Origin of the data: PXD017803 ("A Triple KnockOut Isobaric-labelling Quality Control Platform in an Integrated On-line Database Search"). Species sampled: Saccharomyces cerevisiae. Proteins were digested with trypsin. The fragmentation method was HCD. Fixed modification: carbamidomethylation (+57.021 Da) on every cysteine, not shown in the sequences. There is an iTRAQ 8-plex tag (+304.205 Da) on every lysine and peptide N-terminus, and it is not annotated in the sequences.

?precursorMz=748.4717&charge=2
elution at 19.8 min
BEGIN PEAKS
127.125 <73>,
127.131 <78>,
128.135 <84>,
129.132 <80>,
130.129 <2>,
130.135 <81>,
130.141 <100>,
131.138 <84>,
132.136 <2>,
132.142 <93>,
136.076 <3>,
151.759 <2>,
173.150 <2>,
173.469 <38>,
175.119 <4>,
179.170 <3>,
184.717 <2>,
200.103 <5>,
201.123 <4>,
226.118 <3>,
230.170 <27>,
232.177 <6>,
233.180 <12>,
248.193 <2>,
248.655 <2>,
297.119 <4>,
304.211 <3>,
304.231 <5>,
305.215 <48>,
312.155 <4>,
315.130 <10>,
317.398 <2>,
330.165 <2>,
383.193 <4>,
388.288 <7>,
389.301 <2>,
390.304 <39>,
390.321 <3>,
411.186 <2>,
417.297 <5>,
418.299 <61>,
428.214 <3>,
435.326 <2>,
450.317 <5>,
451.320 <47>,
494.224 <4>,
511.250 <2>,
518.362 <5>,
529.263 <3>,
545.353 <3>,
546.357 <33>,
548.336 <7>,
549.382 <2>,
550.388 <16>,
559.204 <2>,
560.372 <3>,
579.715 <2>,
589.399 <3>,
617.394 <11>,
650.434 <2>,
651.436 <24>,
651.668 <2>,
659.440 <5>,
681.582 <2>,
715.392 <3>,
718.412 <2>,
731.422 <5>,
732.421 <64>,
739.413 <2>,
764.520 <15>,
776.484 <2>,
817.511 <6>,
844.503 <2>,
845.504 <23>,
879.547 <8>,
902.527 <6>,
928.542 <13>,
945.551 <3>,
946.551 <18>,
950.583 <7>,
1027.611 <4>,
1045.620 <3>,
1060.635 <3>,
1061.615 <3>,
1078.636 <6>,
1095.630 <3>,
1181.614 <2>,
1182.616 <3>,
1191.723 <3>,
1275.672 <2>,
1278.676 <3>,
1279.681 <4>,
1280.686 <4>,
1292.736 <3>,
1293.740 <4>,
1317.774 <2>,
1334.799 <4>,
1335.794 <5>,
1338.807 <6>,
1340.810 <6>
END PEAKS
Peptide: IQADLTVK [0.99]
Molecular formula: C53[13C]14H118N16[15N]2O19
Mass error: +3.8 ppm
Intensity explained: 34%
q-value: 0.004
Species: Saccharomyces cerevisiae
Assigned peaks: 732.42 b4 | 418.30 b1 | 305.22 tag ion | 451.32 y1 | 390.30 a1 | 546.36 b2 | 651.44 y3 | 845.50 b5 | 946.55 b6 | 550.39 y2 | 764.52 y4 | 928.54 b6-H2O | 617.39 b3 | 315.13 int. QAD | 879.55 y5 | 950.58 y6 | 817.51 a5 | 1078.64 y7 | 518.36 a2 | 1027.61 b7-H2O | 312.16 int. DLT-H2O | 589.40 a3 | 1045.62 b7 | 1060.64 y7-H2O | 428.21 int. QADL | 1061.62 y7-NH3 | 715.39 b4-NH3 | 330.17 int. DLT